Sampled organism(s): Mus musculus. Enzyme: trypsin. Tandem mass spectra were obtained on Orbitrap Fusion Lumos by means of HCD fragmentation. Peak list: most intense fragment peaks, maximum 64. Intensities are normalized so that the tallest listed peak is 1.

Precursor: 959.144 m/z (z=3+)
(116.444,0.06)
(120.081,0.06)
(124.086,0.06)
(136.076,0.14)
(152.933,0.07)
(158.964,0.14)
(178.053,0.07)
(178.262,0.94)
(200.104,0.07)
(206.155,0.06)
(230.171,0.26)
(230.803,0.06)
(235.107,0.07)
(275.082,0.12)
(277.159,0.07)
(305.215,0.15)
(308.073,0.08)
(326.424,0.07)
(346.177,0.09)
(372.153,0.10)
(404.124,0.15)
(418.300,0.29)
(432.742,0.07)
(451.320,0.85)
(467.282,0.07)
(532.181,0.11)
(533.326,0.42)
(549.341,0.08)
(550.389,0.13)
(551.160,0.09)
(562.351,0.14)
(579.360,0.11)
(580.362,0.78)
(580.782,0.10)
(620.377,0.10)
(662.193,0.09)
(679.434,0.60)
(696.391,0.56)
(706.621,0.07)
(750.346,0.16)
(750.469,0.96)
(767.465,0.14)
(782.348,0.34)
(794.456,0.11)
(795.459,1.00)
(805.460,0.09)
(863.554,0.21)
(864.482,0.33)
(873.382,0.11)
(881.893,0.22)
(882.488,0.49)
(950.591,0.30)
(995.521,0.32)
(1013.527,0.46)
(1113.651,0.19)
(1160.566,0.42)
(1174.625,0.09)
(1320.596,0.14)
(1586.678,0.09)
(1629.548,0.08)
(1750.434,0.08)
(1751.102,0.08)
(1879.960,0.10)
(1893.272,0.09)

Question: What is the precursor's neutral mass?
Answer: The m/z less the proton mass (1.00728), all multiplied by 3, is 2874.410 Da.

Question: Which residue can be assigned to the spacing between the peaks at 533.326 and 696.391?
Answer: The observed gap, 163.065, agrees with the residue mass of tyrosine (Y), 163.063.

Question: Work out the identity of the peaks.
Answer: 451.320 is y1 +K[TMTpro] | 580.362 is y2 +E | 679.434 is y3 +V | 750.469 is y4 +A | 863.554 is y5 +I | 950.591 is y6 +S | 1113.651 is y7 +Y | 418.300 is b1 +[TMTpro]-L | 533.326 is b2 +D | 696.391 is b3 +Y | 795.459 is b4 +V | 882.488 is b5 +S | 1013.527 is b6 +M | 1160.566 is b7 +M[Oxidation] | 1320.596 is b8 +C[Carbamidomethyl] | 562.351 is y2-H2O | 467.282 is y6-NH3(2+) | 864.482 is b5-H2O | 995.521 is b6-H2O | 767.465 is a4 | 200.104 is int. QA | 235.107 is int. AY | 275.082 is int. C[Carbamidomethyl]N | 308.073 is int. M[Oxidation]C[Carbamidomethyl] | 372.153 is int. NEQ | 404.124 is int. C[Carbamidomethyl]NE | 532.181 is int. C[Carbamidomethyl]NEQ | 551.160 is int. M[Oxidation]C[Carbamidomethyl]NE | 136.076 is imm(Y) | 305.215 is cleaved tag

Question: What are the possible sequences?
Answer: [TMTpro]-LDYVSMM[Oxidation]C[Carbamidomethyl]NEQAYSIAVEK[TMTpro]
Estimated confidence: firm
Alternatives: -

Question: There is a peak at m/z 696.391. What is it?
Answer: The peak at m/z 696.391 comes from b3, that is, the first 3 residues (LDY), charge 1+.

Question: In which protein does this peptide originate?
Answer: NADH dehydrogenase [ubiquinone] iron-sulfur protein 2, mitochondrial (Ndufs2, Q91WD5), residues 139 to 157.

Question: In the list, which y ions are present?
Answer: y1, y2, y3, y4, y5, y6 and y7.